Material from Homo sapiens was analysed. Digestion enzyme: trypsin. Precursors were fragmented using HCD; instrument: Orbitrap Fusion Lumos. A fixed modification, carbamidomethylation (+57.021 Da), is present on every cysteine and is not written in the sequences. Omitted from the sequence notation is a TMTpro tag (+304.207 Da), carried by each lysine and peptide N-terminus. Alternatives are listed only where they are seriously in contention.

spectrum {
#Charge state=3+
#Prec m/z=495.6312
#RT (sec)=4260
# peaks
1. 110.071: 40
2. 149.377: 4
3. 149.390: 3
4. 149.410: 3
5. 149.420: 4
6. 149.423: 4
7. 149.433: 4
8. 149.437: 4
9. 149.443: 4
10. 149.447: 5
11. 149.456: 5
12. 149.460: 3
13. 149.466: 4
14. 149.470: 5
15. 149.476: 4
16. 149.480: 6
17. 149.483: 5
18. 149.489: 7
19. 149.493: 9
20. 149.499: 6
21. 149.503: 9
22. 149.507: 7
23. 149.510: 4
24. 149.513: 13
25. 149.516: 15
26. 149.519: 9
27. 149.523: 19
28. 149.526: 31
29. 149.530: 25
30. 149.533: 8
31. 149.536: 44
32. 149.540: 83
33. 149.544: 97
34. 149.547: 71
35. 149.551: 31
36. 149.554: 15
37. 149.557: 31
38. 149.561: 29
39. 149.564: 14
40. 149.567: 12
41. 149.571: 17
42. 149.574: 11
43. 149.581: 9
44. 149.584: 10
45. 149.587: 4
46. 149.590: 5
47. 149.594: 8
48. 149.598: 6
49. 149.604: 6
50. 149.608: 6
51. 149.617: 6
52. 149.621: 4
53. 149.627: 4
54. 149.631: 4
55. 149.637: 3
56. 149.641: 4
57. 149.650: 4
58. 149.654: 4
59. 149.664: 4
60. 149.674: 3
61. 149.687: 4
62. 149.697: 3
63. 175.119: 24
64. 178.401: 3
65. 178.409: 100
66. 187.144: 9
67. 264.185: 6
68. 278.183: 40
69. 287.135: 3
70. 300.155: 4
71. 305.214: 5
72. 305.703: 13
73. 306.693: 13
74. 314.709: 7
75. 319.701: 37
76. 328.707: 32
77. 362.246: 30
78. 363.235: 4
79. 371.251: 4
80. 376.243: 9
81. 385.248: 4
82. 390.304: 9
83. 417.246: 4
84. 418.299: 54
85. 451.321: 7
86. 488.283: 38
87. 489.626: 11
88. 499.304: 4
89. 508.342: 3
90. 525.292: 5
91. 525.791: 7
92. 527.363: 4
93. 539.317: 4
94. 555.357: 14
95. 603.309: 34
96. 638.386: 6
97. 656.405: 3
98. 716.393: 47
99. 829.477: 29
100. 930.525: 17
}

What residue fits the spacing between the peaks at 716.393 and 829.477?
The gap comes to 113.084. The residue that fits is leucine or isoleucine (L/I), residue mass 113.084.

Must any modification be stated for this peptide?
No.

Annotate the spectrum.
175.12 (y1), 417.25 (y3), 488.28 (y4), 603.31 (y5), 716.39 (y6), 829.48 (y7), 930.53 (y8), 418.30 (b1), 555.36 (b2), 278.18 (b2++), 656.41 (b3), 328.71 (b3++), 385.25 (b4++), 499.30 (b6++), 287.14 (y2-NH3), 525.29 (y9-H2O++), 319.70 (b3-H2O++), 376.24 (b4-H2O++), 390.30 (a1), 527.36 (a2), 489.63 (prec-H2O+++), 300.16 (internal-LDA), 110.07 (immonium H), 305.21 (tag ion), 525.79 (y9-H2O++ 13C)

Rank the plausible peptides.
- IHTLLDALER - 0.99